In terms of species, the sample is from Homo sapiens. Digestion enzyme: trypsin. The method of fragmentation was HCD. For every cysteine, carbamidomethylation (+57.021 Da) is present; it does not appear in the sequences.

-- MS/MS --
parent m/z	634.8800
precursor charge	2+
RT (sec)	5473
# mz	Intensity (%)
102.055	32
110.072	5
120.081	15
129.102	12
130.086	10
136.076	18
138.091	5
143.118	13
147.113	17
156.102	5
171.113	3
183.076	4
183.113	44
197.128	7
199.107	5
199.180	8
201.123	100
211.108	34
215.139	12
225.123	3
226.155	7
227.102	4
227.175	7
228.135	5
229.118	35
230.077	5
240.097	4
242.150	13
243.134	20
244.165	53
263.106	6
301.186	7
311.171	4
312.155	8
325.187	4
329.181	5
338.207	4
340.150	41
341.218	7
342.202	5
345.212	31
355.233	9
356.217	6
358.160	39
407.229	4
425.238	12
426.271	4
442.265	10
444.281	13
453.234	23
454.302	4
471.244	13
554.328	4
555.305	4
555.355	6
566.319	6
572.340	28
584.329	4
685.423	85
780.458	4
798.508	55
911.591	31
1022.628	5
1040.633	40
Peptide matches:
1) EVELIIQVTPK, probability 0.90
Calculated monoisotopic mass: 1267.7388 Da
Error: +5.3 ppm
Explained intensity: 82%
Cleavages seen: 9 of 10
Species: Homo sapiens
Peak assignments: 147.113 (y_1) | 244.165 (y_2) | 345.212 (y_3) | 444.281 (y_4) | 572.340 (y_5) | 685.423 (y_6) | 798.508 (y_7) | 911.591 (y_8) | 1040.633 (y_9) | 229.118 (b_2) | 358.160 (b_3) | 471.244 (b_4) | 584.329 (b_5) | 129.102 (y_1-H2O) | 130.086 (y_1-NH3) | 226.155 (y_2-H2O) | 426.271 (y_4-H2O) | 554.328 (y_5-H2O) | 1022.628 (y_9-H2O) | 211.108 (b_2-H2O) | 340.150 (b_3-H2O) | 453.234 (b_4-H2O) | 566.319 (b_5-H2O) | 102.055 (a_1) | 201.123 (a_2) | 171.113 (TP-CO internal) | 199.107 (TP internal) | 199.180 (LI-CO internal) | 215.139 (EL-CO internal) | 225.123 (EL-H2O internal) | 227.175 (LI internal) | 228.135 (QV internal) | 242.150 (IQ internal) | 243.134 (EL internal) | 311.171 (QVT-H2O internal) | 329.181 (QVT internal) | 338.207 (ELI-H2O internal) | 341.218 (IQV internal) | 342.202 (VEL internal) | 355.233 (IIQ internal) | 356.217 (ELI internal) | 442.265 (IQVT internal) | 454.302 (IIQV internal)